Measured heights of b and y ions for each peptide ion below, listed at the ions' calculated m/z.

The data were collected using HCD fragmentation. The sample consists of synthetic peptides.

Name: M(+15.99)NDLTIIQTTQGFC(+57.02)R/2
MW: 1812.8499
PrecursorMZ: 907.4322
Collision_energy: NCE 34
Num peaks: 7
175.119 85 y1
262.086 60 b2
377.113 100 b3
490.197 25 b4
539.240 7 y4
591.244 9 b5
945.471 10 b8

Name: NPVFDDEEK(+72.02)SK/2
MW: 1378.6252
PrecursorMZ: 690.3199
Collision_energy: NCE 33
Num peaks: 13
147.113 13 y1
212.103 24 b2
234.145 11 y2
311.171 34 b3
434.261 20 y3
458.240 3 b4
563.304 13 y4
633.298 12 y10(2+)
692.346 13 y5
807.373 30 y6
922.400 50 y7
1069.468 100 y8
1168.537 21 y9

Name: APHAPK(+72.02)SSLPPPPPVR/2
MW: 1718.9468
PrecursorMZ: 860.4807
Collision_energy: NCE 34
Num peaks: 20
169.097 4 b2
175.119 9 y1
306.156 32 b3
377.193 33 b4
468.293 7 y4
565.346 7 y5
662.398 10 y6
672.388 8 y12(2+)
759.451 70 y7
776.436 13 y14(2+)
824.962 3 y15(2+)
848.426 1 b8
872.535 7 y8
959.567 9 y9
961.510 5 b9
1046.599 16 y10
1246.715 4 y11
1343.768 100 y12
1414.805 20 y13
1551.864 5 y14

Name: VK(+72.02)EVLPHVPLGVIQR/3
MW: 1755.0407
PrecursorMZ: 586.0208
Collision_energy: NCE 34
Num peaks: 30
175.119 9 y1
300.192 13 b2
303.178 1 y2
321.197 1 b5(2+)
369.723 1 b6(2+)
391.748 6 y7(2+)
416.262 3 y3
429.234 11 b3
438.253 17 b7(2+)
441.282 1 y8(2+)
487.787 1 b8(2+)
509.811 1 y9(2+)
515.330 1 y4
528.303 6 b4
558.338 7 y10(2+)
572.352 11 y5
614.880 1 y11(2+)
621.366 1 b11(2+)
641.387 13 b5
685.436 5 y6
728.935 2 y13(2+)
738.440 6 b6
782.488 100 y7
828.993 3 y14(2+)
875.499 6 b7
881.557 12 y8
974.567 1 b8
1018.616 4 y9
1115.668 11 y10
1228.752 1 y11

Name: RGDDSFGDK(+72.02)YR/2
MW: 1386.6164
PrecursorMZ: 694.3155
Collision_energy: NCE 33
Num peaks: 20
175.119 60 y1
214.130 4 b2
329.157 43 b3
338.182 4 y2
444.184 95 b4
531.216 6 b5
538.298 89 y3
607.260 1 b10(2+)
653.325 3 y4
678.284 6 b6
710.347 8 y5
735.306 8 b7
850.333 95 b8
857.415 9 y6
944.447 100 y7
1050.449 28 b9
1059.474 36 y8
1174.501 6 y9
1213.512 18 b10
1231.523 31 y10

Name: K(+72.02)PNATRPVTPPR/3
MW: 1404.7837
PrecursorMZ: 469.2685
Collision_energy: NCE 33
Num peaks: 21
175.119 5 y1
185.116 1 y3(2+)
298.176 3 b2
333.700 1 y6(2+)
369.224 5 y3
370.706 1 b6(2+)
411.751 1 y7(2+)
412.219 1 b3
419.233 1 b7(2+)
462.275 4 y8(2+)
468.767 1 b8(2+)
470.272 2 y4
483.256 1 b4
497.793 11 y9(2+)
519.291 1 b9(2+)
554.815 38 y10(2+)
569.341 1 y5
603.341 100 y11(2+)
666.393 9 y6
740.405 2 b6
837.458 3 b7

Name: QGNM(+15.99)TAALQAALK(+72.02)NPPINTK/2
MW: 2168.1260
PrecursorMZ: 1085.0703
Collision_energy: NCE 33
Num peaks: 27
147.113 2 y1
186.087 2 b2
248.160 2 y2
300.130 3 b3
362.203 10 y3
447.166 2 b4
475.287 2 y4
548.213 1 b5
572.340 12 y5
584.340 1 y10(2+)
619.250 2 b6
669.393 100 y6
690.288 1 b7
783.436 16 y7
803.372 2 b8
931.430 1 b9
983.552 7 y8
1002.467 1 b10
1096.636 6 y9
1167.673 6 y10
1186.589 2 b12
1238.710 9 y11
1366.769 5 y12
1479.853 5 y13
1550.890 4 y14
1621.927 3 y15
1722.975 1 y16

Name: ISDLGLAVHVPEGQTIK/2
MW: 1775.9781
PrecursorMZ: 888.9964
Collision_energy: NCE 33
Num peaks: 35
147.113 10 y1
201.123 6 b2
260.197 7 y2
316.150 20 b3
361.245 7 y3
429.234 2 b4
486.256 16 b5
489.303 1 y4
504.777 2 y9(2+)
546.325 12 y5
554.311 3 y10(2+)
589.830 2 y11(2+)
599.340 4 b6
646.372 1 y12(2+)
670.377 8 b7
674.883 4 y13(2+)
675.367 4 y6
731.425 4 y14(2+)
769.445 5 b8
772.420 100 y7
788.938 2 y15(2+)
832.454 4 y16(2+)
871.488 24 y8
906.504 17 b9
1005.573 19 b10
1008.547 32 y9
1102.625 1 b11
1107.616 15 y10
1178.653 15 y11
1231.668 2 b12
1288.690 1 b13
1291.737 3 y12
1348.758 9 y13
1416.748 2 b14
1517.796 2 b15

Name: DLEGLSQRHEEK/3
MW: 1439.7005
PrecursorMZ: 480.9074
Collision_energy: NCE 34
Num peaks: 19
147.113 45 y1
229.118 40 b2
276.155 26 y2
349.683 1 y5(2+)
358.161 3 b3
405.198 9 y3
413.712 3 y6(2+)
415.182 2 b4
450.233 4 b8(2+)
457.228 27 y7(2+)
513.770 12 y8(2+)
542.281 83 y9(2+)
606.802 100 y10(2+)
663.344 3 y11(2+)
698.358 8 y5
826.417 10 y6
913.449 36 y7
1026.533 3 y8
1083.554 3 y9

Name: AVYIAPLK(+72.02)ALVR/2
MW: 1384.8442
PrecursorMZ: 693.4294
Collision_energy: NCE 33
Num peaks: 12
171.113 32 b2
175.119 24 y1
334.176 40 b3
434.784 20 y7(2+)
447.260 8 b4
458.309 5 y4
518.297 3 b5
771.509 4 y6
868.561 100 y7
939.599 61 y8
1052.683 18 y9
1215.746 11 y10

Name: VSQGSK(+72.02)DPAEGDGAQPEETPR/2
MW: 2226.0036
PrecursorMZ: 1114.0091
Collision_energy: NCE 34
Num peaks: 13
175.119 12 y1
272.172 30 y2
373.219 30 y3
502.262 10 y4
728.357 100 y6
774.363 6 b7
856.416 19 y7
984.474 45 y9
1156.523 34 y11
1285.566 12 y12
1356.603 7 y13
1453.655 54 y14
1568.682 10 y15

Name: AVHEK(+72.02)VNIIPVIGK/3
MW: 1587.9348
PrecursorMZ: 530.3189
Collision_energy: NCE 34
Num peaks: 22
147.113 6 y1
171.113 2 b2
204.134 17 y2
257.173 12 y5(2+)
308.172 6 b3
313.715 1 y6(2+)
317.218 41 y3
319.169 5 b5(2+)
368.703 4 b6(2+)
416.287 7 y4
425.725 9 b7(2+)
437.214 9 b4
482.267 9 b8(2+)
513.340 100 y5
626.424 15 y6
637.330 27 b5
736.399 26 b6
739.508 4 y7
850.442 55 b7
853.551 3 y8
963.526 37 b8
1076.610 1 b9